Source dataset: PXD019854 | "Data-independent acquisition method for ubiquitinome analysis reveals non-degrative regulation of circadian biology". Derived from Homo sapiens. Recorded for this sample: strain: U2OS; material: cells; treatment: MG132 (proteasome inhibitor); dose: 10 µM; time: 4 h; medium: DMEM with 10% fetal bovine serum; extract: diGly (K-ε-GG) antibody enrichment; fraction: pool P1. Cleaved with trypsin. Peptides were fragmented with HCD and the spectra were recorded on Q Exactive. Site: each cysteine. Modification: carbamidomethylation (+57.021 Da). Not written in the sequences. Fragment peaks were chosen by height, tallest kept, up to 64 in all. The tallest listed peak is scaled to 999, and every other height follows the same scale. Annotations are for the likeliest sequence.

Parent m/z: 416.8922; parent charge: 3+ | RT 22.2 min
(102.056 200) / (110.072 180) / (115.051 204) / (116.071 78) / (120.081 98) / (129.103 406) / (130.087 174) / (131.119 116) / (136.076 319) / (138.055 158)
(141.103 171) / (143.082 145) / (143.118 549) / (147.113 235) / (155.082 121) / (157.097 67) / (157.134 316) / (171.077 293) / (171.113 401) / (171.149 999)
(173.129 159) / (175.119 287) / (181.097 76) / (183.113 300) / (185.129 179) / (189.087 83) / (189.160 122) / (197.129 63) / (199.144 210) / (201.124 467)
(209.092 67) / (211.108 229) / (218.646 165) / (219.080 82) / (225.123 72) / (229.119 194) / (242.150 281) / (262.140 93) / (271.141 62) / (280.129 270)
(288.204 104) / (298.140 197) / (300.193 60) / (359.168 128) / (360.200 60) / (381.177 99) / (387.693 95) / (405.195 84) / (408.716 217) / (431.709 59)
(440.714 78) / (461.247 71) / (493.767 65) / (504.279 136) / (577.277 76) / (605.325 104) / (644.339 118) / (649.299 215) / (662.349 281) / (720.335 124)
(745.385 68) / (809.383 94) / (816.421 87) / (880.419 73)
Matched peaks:
y1-H2O 129.103
y1-NH3 130.087
y1 147.113
a2 171.149
b2 199.144
int GLA 242.150
y2 262.140
y6++ 405.195
y7-CH4SO++ 408.716
y7-H2O++ 431.709
y7++ 440.714
y3 504.279
y4 605.325
b7 644.339
y5 662.349
y6-CH4SO 745.385
y6 809.383
y7-CH4SO 816.421
y7 880.419
Matches:
1. VVGLAM(+15.99)GTK(+114.04)DK - confident
Calculated mass: 1247.6544 Da | Mass error: +0.3 ppm | Matched intensity: 33% | Bonds covered: 8 of 10 | Species: Homo sapiens | Precursor neutral mass: 1247.655 Da